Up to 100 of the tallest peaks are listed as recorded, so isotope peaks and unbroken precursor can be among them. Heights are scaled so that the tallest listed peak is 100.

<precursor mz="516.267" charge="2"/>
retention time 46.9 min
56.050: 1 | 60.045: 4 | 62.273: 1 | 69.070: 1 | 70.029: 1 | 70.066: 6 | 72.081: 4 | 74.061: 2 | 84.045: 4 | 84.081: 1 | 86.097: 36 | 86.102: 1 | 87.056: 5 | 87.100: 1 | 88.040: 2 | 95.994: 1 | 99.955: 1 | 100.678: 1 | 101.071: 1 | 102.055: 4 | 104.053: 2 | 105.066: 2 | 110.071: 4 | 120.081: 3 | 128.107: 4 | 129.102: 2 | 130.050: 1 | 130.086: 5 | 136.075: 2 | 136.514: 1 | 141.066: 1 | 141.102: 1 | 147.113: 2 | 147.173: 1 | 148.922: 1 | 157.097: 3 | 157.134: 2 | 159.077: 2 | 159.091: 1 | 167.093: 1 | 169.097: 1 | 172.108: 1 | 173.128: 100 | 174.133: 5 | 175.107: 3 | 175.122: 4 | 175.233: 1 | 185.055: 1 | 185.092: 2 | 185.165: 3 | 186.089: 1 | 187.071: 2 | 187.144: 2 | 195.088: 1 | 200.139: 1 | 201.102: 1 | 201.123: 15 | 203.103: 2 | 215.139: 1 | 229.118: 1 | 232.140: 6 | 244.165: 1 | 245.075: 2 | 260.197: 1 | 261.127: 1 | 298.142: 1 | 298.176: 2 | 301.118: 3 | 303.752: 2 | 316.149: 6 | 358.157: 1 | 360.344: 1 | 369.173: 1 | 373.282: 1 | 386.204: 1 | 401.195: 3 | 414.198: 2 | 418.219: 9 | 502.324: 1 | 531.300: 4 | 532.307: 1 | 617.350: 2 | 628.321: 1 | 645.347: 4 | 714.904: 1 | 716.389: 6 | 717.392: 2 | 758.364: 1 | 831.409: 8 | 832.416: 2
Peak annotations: 232.140 y2, 418.219 y3, 531.300 y4, 645.347 y5, 716.389 y6, 831.409 y7, 201.123 b2, 316.149 b3, 401.195 y3-NH3, 628.321 y5-NH3, 298.142 b3-H2O, 369.173 b4-H2O, 60.045 a1, 173.128 a2, 159.077 internal-DA-CO, 186.089 internal-AN, 187.071 internal-DA, 229.118 internal-ID, 414.198 internal-IDAN, 86.097 L/I immonium, 87.056 N immonium, 88.040 D immonium, 159.091 W immonium, 87.100 L/I immonium 13C, 174.133 a2 13C, 532.307 y4 13C, 717.392 y6 13C, 832.416 y7 13C
Rank 1: SIDANLWGR
P(correct): 99%
Calculated mass: 1030.5196 Da; Share of listed intensity explained: 68%; Protein match: Argininosuccinate synthase (argG, A0A3F3H339); Protein positions: 174-182; Precursor neutral mass: 1030.519 Da; Termini: one end was not made by the enzyme

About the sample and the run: Sampled organism(s): Fructobacillus tropaeoli. Sample conditions: strain: CRL 2034; material: cell-free extract; medium: MRSf; time: 24 h growth; extract: size-exclusion chromatography selenium peak fraction, trypsin digest. The enzyme used for digestion was trypsin. Data were collected with HCD fragmentation on Q Exactive HF.